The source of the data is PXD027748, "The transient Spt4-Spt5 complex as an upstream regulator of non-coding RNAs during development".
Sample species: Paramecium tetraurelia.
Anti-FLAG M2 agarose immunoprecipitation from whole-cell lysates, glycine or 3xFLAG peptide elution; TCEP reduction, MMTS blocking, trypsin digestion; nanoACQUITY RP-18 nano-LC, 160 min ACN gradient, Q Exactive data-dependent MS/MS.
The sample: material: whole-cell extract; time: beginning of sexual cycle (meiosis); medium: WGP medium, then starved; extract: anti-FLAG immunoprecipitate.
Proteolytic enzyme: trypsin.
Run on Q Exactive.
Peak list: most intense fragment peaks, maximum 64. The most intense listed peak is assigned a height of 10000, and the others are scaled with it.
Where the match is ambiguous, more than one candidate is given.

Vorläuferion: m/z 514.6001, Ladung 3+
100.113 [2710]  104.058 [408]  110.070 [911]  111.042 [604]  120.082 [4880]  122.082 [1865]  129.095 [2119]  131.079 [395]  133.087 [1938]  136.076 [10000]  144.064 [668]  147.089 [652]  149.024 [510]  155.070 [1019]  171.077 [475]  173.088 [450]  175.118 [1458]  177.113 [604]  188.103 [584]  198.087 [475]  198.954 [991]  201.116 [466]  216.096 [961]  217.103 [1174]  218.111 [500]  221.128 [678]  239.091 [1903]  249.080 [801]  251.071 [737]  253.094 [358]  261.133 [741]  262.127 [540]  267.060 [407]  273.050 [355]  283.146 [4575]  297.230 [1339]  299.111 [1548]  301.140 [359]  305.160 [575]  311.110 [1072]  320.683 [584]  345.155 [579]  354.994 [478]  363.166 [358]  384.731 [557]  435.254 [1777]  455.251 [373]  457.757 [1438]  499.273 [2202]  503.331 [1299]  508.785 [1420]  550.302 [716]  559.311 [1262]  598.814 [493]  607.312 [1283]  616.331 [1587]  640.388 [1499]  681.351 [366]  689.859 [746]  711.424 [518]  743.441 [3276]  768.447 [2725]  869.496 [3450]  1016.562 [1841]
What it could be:
1. YFNTFTGAHSLKR (99%)
Modifications: none
Molecular formula: C71H104N20O19
Calculated monoisotopic mass: 1540.7787 Da
Mass error: -0.1 ppm
Intensity explained: 53%
Backbone bonds with an ion: 10 of 12
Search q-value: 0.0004
Neutral mass: 1540.778 Da
Assigned peaks: 110.07 immonium H, 120.08 immonium F, 136.08 immonium Y, 175.12 y1, 188.10 internal NT-28, 198.09 internal NT-18, 216.10 internal NT, 283.15 a2, 345.16 internal FNT-18, 363.17 internal FNT, 384.73 y7(2+), 435.25 y8(2+), 503.33 y4, 508.79 y9(2+), 550.30 y10-18(2+), 559.31 y10(2+), 616.33 y11(2+), 640.39 y5, 681.35 y12-17(2+), 689.86 y12(2+), 711.42 y6, 768.45 y7, 869.50 y8, 1016.56 y9